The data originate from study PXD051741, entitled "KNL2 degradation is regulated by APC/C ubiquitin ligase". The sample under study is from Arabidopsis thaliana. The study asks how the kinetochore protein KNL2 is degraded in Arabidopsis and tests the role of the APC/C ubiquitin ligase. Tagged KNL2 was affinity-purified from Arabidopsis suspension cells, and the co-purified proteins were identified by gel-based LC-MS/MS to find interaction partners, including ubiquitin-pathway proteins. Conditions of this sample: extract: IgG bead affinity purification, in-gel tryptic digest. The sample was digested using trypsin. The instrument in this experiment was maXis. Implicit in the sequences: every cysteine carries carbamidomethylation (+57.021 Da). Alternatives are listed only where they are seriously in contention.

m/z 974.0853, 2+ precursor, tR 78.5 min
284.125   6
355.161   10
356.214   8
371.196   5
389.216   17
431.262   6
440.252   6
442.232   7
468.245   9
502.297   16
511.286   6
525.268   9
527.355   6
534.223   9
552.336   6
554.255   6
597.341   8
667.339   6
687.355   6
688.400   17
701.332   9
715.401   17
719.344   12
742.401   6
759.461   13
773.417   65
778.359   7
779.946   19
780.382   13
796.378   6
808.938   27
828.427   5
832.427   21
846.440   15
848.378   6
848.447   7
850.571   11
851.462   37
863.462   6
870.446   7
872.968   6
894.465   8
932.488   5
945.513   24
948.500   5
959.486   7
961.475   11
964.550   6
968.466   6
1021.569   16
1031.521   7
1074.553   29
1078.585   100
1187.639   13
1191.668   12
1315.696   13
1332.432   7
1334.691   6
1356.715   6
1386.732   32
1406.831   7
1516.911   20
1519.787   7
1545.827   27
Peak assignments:
- y5, 527.355
- y8 +PIL, 850.571
- y15, 1516.911
- b4, 431.262
Top hit: LGFIPDGVNLAPILPVLAK [60%]
Measured neutral mass: 1946.156 Da